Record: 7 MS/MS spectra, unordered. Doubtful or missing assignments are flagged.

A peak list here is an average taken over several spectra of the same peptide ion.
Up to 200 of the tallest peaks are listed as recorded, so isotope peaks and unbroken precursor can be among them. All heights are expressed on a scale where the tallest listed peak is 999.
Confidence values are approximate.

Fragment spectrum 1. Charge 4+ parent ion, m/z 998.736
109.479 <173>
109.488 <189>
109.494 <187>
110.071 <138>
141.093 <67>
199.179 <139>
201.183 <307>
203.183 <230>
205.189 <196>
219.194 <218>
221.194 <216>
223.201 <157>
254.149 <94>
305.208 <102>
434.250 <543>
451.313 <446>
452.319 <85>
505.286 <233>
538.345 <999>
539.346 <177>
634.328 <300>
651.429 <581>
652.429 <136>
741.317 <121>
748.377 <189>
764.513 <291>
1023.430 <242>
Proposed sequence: (itraq8)-EAENC(cam)DC(cam)LQGFQVC(cam)HSLGGGTGSGMGTLLISK(itraq8) (0.90)
Elemental formula: C152[13C]14H271N47[15N]2O56S4
Bonds covered: 9 of 31
Ions assigned: 110.071 = Imm-H, 305.208 = whole tag, 434.250 = b1, 451.313 = y1, 452.319 = y1 13C, 505.286 = b2, 538.345 = y2, 539.346 = y2 13C, 634.328 = b3, 651.429 = y3, 652.429 = y3 13C, 748.377 = b4, 764.513 = y4, 1023.430 = b6

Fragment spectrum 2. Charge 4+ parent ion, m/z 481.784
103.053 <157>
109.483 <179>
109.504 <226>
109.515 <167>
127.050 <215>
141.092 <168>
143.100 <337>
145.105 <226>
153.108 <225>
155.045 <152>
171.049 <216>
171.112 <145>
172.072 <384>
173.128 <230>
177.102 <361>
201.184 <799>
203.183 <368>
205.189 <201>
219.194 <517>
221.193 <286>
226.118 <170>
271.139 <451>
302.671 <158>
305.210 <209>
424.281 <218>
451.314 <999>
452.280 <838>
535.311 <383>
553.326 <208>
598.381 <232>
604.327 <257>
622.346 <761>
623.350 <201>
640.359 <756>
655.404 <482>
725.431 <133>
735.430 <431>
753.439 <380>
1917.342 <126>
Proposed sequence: (itraq8)-FTSIVGNVFGFK(itraq8) (0.99)
Elemental formula: C78[13C]14H142N20[15N]2O22
Bonds covered: 7 of 11
Organism: Arabidopsis thaliana
Ions assigned: 172.072 = int GN, 271.139 = int VGN, 305.210 = whole tag, 424.281 = a1, 451.314 = y1, 452.280 = b1, 535.311 = b2-H2O, 553.326 = b2, 598.381 = y2, 622.346 = b3-H2O, 623.350 = b3-H2O 13C, 640.359 = b3, 655.404 = y3, 735.430 = b4-H2O, 753.439 = b4

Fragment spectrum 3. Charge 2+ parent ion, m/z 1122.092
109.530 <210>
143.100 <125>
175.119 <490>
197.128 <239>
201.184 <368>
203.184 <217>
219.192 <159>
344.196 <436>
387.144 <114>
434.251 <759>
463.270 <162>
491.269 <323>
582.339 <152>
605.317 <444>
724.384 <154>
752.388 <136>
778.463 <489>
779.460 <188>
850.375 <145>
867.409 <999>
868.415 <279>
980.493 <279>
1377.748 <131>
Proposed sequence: (itraq8)-EGNFDLVGNNTPVFFIR (0.99)
Elemental formula: C96[13C]7H155N26[15N]O29
Bonds covered: 9 of 16
Organism: Arabidopsis thaliana
Ions assigned: 175.119 = y1, 197.128 = int PV, 344.196 = int PVF, 434.251 = b1, 463.270 = a2, 491.269 = b2, 582.339 = y4, 605.317 = b3, 724.384 = a4, 752.388 = b4, 778.463 = y6, 779.460 = y6 13C, 850.375 = b5-NH3, 867.409 = b5, 868.415 = b5 13C, 980.493 = b6

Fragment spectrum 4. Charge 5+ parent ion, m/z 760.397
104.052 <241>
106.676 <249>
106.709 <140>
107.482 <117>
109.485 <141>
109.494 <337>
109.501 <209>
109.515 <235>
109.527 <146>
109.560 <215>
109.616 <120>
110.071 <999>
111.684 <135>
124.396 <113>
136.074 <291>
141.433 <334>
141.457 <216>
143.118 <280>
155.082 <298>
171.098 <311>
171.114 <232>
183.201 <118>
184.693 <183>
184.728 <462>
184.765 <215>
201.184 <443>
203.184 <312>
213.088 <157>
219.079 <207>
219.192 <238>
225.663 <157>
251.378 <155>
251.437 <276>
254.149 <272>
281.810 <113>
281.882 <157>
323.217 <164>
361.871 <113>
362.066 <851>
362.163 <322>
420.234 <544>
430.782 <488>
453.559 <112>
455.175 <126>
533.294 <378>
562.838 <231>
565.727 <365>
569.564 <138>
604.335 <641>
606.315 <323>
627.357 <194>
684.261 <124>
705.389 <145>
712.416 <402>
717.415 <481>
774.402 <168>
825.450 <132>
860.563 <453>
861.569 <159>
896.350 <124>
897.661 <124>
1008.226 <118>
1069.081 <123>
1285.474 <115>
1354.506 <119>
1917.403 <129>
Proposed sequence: (itraq8)-NNAIVC(cam)NIGHFDNEIDMLGLETYPGVK(itraq8)R (0.90)
Elemental formula: C152[13C]14H265N45[15N]2O50S2
Bonds covered: 7 of 27
Ions assigned: 104.052 = Imm-M, 110.071 = Imm-H, 136.074 = Imm-Y, 254.149 = int PGV, 430.782 = y5^2, 533.294 = b2, 562.838 = y7^2, 604.335 = b3, 627.357 = y8^2, 712.416 = y10^2, 717.415 = b4, 825.450 = y12-H2O^2, 860.563 = y5, 861.569 = y5 13C

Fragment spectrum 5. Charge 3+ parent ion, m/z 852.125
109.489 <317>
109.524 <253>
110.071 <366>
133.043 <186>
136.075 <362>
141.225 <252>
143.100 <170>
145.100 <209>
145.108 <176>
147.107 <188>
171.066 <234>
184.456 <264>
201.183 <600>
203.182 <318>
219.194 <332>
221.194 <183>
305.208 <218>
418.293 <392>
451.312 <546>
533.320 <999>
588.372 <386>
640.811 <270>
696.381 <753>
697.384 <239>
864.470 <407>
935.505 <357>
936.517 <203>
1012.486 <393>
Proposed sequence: (itraq8)-LDYPAAC(cam)NAMETLLVHK(itraq8) (0.90)
Elemental formula: C99[13C]14H184N28[15N]2O32S2
Bonds covered: 7 of 16
Ions assigned: 110.071 = Imm-H, 133.043 = Imm-C(cam), 136.075 = Imm-Y, 305.208 = whole tag, 418.293 = b1, 451.312 = y1, 533.320 = b2, 588.372 = y2, 696.381 = b3, 697.384 = b3 13C, 864.470 = b5, 935.505 = b6, 936.517 = b6 13C

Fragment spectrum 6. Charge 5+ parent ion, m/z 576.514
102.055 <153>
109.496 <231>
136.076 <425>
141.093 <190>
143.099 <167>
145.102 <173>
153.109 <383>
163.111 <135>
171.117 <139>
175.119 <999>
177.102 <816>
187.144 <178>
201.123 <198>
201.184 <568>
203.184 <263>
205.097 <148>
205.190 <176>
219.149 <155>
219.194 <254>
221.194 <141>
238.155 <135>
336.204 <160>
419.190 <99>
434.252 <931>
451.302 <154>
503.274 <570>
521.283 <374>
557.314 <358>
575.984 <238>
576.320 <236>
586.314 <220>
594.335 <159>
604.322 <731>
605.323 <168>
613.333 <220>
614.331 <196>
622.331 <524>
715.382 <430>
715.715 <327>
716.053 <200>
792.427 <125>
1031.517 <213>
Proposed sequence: (itraq8)-ESTLGFVDLLRDDYVEK(itraq8)DR (0.90)
Elemental formula: C113[13C]14H204N32[15N]2O41
Bonds covered: 7 of 18
Organism: Arabidopsis thaliana
Ions assigned: 102.055 = Imm-E, 136.076 = Imm-Y, 175.119 = y1, 177.102 = int GF-CO, 205.097 = int GF, 419.190 = int GFVD, 434.252 = b1, 503.274 = b2-H2O, 521.283 = b2, 557.314 = y6^2, 594.335 = a3, 604.322 = b3-H2O, 605.323 = b3-H2O 13C, 622.331 = b3, 715.382 = y15^3, 715.715 = y15^3 13C, 716.053 = y15^3 13C2, 792.427 = b5

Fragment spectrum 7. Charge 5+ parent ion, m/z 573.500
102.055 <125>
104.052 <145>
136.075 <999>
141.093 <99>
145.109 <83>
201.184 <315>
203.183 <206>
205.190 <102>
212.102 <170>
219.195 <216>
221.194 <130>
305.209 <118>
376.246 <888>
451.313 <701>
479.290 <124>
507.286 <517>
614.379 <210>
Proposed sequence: (itraq8)-AMPNTLMFRPADGNETAGAYK(itraq8) (0.60)
Ions assigned: 102.055 = Imm-E, 104.052 = Imm-M, 136.075 = Imm-Y, 212.102 = int PN, 305.209 = whole tag, 376.246 = b1, 451.313 = y1, 479.290 = a2, 507.286 = b2, 614.379 = y2

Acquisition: Organism(s): Arabidopsis thaliana. The spectra were recorded with HCD fragmentation.